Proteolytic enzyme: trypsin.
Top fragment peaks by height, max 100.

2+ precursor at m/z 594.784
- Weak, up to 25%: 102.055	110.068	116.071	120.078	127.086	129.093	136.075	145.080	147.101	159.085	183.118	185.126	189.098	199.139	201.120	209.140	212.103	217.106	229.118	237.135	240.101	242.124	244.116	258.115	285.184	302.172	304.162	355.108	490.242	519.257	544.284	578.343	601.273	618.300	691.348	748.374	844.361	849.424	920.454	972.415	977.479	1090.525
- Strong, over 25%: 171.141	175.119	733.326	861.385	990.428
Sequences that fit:
1) VVEQDQWER (0.99)
PTMs: none
Elemental formula: C51H77N15O18
Calculated mass: 1187.5571 Da
Explained intensity: 44%
Backbone bonds with an ion: 7 of 8
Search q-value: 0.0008
Observed mass: 1187.553 Da
Peaks accounted for:
E immonium	102.055
y1	175.119
int VE	229.118
y2	304.162
y3	490.242
y4-NH3	601.273
y4	618.300
y5	733.326
y6-NH3	844.361
y6	861.385
y7-H2O	972.415
y7	990.428